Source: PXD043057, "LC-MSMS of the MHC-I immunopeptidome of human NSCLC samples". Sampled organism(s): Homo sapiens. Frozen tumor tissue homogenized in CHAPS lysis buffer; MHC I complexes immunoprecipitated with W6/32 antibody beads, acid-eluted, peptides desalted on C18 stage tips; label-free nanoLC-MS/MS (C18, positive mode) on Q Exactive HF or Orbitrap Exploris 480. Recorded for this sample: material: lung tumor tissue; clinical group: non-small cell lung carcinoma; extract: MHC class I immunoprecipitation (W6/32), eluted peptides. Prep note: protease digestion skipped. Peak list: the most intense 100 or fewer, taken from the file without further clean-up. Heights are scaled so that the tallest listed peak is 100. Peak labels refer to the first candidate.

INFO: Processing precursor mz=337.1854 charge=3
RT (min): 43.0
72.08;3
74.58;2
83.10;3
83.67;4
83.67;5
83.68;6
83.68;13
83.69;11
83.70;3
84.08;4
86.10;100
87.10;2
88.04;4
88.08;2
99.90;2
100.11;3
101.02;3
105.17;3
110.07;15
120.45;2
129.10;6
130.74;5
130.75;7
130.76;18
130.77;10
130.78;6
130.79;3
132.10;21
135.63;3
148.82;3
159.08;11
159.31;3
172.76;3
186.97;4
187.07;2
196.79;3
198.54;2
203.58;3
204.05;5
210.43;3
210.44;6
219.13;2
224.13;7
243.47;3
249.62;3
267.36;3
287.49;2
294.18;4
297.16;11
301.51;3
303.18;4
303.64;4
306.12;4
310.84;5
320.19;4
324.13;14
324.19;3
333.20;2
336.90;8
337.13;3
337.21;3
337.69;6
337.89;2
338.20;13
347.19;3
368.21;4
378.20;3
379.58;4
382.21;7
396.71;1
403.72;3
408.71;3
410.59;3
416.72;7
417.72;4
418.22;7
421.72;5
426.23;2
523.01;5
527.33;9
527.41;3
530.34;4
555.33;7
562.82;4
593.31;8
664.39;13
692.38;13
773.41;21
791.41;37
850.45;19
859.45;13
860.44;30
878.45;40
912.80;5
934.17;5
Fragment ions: 132.10: y1, 219.13: y2, 320.19: y3, 187.07: b2, 324.13: b3, 593.31: b5, 297.16: b5²⁺, 791.41: b7, 878.45: b8, 555.33: y5-H2O, 306.12: b3-H2O, 773.41: b7-H2O, 860.44: b8-H2O, 88.04: a1, 159.08: a2, 850.45: a8, 86.10: imm(L/I), 110.07: imm(H), 87.10: imm(L/I) iso1
Proposed peptide: DAHLRPTSL - secure
Elemental formula: C43H72N14O14 | Theoretical neutral mass: 1008.5352 Da | Mass error: -0.9 ppm | Share of listed intensity explained: 49% | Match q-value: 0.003 | Protein match: 182 kDa tankyrase-1-binding protein (TNKS1BP1, Q9C0C2) | Organism: Homo sapiens